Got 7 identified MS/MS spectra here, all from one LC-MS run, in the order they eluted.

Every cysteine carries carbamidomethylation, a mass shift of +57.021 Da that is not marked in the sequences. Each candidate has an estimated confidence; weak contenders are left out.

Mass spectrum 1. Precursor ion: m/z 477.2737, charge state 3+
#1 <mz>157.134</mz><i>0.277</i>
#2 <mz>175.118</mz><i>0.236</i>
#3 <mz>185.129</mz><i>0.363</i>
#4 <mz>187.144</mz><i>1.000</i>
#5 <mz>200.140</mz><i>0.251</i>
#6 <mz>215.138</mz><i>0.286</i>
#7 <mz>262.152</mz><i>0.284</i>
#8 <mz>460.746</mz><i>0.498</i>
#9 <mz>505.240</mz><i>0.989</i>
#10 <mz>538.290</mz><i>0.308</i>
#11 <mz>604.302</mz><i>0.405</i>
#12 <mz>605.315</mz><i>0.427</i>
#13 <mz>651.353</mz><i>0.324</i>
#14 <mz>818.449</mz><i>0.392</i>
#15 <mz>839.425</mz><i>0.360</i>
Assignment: IAVAKETLVNESR (99%)
Monoisotopic mass: 1428.7936 Da | Precursor mass error: +3.9 ppm | Intensity explained: 75% | Backbone bonds with an ion: 7 of 12 | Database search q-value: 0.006 | Residues the ladder does not order: I1-A2, V3-A4, K5-E6, T7-L8, N10-E11
Peak annotations:
187.144  internal TL-CO
505.240  y4+
604.302  y5+
818.449  y7+
185.129  b2+
538.290  y9++
215.138  internal TL
262.152  y2+
157.134  a2+
200.140  internal AK
175.118  y1+

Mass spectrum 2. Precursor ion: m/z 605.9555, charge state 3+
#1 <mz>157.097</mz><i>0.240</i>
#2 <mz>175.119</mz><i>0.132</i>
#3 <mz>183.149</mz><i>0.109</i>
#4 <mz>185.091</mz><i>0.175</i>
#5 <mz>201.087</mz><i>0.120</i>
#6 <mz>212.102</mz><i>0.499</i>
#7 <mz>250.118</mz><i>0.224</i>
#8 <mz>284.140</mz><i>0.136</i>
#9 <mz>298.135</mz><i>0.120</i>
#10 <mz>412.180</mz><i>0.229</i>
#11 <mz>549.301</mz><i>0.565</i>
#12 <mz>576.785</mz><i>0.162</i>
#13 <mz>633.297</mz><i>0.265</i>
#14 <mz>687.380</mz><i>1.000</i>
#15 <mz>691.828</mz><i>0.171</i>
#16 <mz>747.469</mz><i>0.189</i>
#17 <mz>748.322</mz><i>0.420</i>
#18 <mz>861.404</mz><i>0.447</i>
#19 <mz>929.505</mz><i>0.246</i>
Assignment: GVNYTEYKIDGNESAR (90%)
Monoisotopic mass: 1814.8435 Da | Precursor mass error: +0.6 ppm | Intensity explained: 34% | Backbone bonds with an ion: 7 of 15 | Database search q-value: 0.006 | Residues the ladder does not order: G1-V2, N3-Y4, T5-E6, Y7-K8, G11-A15
Peak annotations:
861.404  y8+
748.322  y7+
633.297  y6+
157.097  b2+
691.828  y12++
576.785  y10++
175.119  y1+

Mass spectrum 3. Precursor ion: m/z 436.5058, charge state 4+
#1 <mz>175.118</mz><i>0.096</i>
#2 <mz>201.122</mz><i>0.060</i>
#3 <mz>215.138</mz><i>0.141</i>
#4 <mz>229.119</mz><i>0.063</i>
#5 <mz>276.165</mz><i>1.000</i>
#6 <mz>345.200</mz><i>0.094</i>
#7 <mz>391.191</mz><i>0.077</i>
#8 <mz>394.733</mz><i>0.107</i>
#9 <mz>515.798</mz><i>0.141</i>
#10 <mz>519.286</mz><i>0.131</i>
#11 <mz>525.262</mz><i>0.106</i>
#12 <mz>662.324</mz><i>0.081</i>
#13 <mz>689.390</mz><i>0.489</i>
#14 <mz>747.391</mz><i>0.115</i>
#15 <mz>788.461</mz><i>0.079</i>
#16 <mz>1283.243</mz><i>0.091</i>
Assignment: VKVGETVELVGIKDTR (90%)
Monoisotopic mass: 1741.9938 Da | Precursor mass error: +0.2 ppm | Intensity explained: 81% | Backbone bonds with an ion: 7 of 15 | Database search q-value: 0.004 | Residues the ladder does not order: V1-V7, E8-L9, G11-I12
Peak annotations:
276.165  y2+
689.390  y6+
515.798  y9++
519.286  y4+
394.733  y7++
175.118  y1+
345.200  y6++
788.461  y7+
391.191  y3+
229.119  internal VE
201.122  internal TV

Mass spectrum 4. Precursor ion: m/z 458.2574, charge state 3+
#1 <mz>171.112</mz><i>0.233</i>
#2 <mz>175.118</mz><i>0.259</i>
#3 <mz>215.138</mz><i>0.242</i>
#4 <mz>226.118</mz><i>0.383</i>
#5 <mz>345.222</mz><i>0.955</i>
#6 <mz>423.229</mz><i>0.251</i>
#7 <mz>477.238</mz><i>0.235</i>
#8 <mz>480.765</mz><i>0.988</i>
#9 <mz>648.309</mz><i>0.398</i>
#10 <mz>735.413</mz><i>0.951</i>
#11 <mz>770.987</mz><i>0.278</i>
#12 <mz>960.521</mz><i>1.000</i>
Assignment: LGIEPQFKDGLR (90%)
Monoisotopic mass: 1371.7510 Da | Precursor mass error: -0.5 ppm | Intensity explained: 81% | Backbone bonds with an ion: 5 of 11 | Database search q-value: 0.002 | Residues the ladder does not order: L1-G2, I3-E4, P5-Q6, F7-D9, G10-L11
Peak annotations:
960.521  y8+
480.765  y8++
345.222  y3+
735.413  y6+
226.118  internal PQ
175.118  y1+
423.229  y7-H2O++
171.112  b2+

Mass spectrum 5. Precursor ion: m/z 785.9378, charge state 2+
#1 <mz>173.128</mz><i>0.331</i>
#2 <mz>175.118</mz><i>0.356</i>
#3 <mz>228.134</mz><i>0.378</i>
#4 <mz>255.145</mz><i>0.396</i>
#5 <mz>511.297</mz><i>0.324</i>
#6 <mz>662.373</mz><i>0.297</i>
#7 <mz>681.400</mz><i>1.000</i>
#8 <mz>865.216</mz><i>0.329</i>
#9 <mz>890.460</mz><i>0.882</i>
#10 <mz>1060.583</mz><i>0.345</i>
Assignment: SLGTFRLDGIPAAPR (90%)
Monoisotopic mass: 1569.8627 Da | Precursor mass error: -1.1 ppm | Intensity explained: 85% | Backbone bonds with an ion: 4 of 14 | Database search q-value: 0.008 | Residues the ladder does not order: S1-R6, L7-D8, G9-I10, P11-P14
Peak annotations:
681.400  y7+
890.460  b8+
255.145  y2-NH3+
175.118  y1+
1060.583  b10+
173.128  a2+
511.297  y5+
662.373  b6+

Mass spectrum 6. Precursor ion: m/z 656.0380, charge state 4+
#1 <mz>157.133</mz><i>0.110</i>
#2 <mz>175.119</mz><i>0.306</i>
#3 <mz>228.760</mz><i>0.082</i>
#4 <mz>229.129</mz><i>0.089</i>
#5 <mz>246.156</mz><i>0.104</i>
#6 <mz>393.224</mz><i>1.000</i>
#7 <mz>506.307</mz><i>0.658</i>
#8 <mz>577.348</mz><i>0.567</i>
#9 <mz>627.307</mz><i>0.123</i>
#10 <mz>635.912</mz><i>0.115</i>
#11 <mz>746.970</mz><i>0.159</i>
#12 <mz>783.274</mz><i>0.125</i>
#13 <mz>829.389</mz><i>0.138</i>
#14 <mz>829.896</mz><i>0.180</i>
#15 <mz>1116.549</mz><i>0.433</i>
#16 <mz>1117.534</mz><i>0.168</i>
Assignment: QM(+15.99)HSWDYSGPYHGYDGFAIFAR (90%)
Monoisotopic mass: 2620.1230 Da | Precursor mass error: -0.0 ppm | Intensity explained: 83% | Backbone bonds with an ion: 8 of 21 | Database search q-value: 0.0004 | Residues the ladder does not order: Q1-Y7, S8-Y11, G13-F17
Peak annotations:
393.224  y3+
506.307  y4+
577.348  y5+
1116.549  y10+
175.119  y1+
829.896  y15++ M+1
829.389  y15++
627.307  y11++
246.156  y2+
229.129  y2-NH3+

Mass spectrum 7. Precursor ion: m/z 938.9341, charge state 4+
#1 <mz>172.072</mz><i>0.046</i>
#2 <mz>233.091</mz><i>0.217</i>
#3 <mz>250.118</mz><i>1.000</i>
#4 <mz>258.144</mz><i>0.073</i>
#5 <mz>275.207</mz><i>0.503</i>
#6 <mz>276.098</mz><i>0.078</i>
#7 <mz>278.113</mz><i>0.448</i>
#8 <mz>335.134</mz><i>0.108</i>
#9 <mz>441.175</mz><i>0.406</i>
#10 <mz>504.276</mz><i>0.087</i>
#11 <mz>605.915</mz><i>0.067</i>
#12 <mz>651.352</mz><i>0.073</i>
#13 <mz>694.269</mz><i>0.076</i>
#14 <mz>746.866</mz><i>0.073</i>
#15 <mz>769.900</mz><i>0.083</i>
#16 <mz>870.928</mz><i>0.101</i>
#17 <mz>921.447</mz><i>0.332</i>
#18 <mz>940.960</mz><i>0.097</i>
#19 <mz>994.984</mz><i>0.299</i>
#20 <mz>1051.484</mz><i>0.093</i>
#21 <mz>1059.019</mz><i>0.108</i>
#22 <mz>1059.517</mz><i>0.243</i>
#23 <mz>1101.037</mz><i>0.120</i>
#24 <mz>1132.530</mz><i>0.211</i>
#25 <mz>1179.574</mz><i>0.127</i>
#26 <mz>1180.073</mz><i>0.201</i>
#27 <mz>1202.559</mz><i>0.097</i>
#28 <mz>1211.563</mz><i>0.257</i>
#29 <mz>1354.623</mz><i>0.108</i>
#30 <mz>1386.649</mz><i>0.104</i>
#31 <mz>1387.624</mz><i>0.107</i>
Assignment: NYYNGVTGVDTFGTM(+15.99)QFTSDFQERDIVFGGDKK (90%)
Monoisotopic mass: 3751.7101 Da | Precursor mass error: -0.7 ppm | Intensity explained: 81% | Backbone bonds with an ion: 11 of 32 | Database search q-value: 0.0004 | Residues the ladder does not order: N1-Y2, N4-F12, G13-T14, S19-D20, F21-F28, G29-D31
Peak annotations:
250.118  a2+
275.207  y2+
278.113  b2+
441.175  b3+
921.447  y16++
994.984  y17++
1211.563  y21++
1059.517  y18++ M+1
1132.530  y19++
1180.073  y21-CH4SO++ M+1
1179.574  y21-CH4SO++
335.134  internal YNG
1059.019  y18++
870.928  y15++
1202.559  y21-H2O++
504.276  y5+
769.900  y13++
276.098  internal M(+15.99)Q
258.144  internal GVT
172.072  internal NG

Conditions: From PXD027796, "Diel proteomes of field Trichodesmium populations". Field populations of the nitrogen-fixing cyanobacterium Trichodesmium were sampled over a diel cycle in the subtropical Atlantic to follow day-night oscillations of the proteome. Colonies were collected in biological triplicate at several time points, and the study asks how photosynthesis and nitrogen fixation can occur together during the day. Hand-picked colonies rinsed in filtered seawater, collected on 0.2 µm filters and flash frozen; SDS protein extraction, tube-gel trypsin digestion; 4 h C18 nanoLC gradient on a Q Exactive HF, MS1 m/z 380-1280, data-dependent acquisition. Sample conditions: organism: Trichodesmium; material: colonies of mixed morphology; setting: open ocean surface, subtropical Atlantic; extract: SDS protein extract, tryptic digest. The proteins were cleaved with trypsin. The peptides were measured on Q Exactive HF.